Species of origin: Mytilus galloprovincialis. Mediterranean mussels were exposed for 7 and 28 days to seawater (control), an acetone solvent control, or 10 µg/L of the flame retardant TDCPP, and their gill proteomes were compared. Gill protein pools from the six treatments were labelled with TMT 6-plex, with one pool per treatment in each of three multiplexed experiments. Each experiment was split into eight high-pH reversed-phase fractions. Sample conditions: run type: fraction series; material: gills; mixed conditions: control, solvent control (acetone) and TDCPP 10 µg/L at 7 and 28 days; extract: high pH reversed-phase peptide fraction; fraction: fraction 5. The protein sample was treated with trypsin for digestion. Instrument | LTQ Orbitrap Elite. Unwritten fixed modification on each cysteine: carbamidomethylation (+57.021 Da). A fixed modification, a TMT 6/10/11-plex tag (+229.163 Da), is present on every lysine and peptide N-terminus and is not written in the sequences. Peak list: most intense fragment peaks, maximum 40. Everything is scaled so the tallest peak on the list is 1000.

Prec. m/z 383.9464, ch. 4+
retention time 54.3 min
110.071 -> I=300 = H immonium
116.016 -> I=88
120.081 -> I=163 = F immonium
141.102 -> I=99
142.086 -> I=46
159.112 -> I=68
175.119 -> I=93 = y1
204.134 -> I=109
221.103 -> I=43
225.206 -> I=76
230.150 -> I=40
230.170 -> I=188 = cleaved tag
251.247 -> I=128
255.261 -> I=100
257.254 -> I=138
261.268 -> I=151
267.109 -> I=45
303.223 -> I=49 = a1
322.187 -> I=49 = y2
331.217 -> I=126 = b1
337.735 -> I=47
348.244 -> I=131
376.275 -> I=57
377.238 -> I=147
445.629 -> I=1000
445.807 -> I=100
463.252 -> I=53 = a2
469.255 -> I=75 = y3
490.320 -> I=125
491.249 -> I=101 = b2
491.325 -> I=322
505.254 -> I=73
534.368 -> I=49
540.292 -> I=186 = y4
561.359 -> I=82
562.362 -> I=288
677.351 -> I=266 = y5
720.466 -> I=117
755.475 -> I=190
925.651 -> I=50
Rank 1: TCVEHHAFFR, 0.99
Modified residues: only the fixed ones; Chemical formula: C66[13C]4H102N19[15N]O17S; Monoisotopic mass: 1531.7557 Da; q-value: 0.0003; Protein match: Erythrocyte membrane protein band 4.1 (MGAL_10B088101, A0A8B6FT17); Residues: 465-474; Species: Mytilus galloprovincialis; Order not shown by the fragments: V3-H5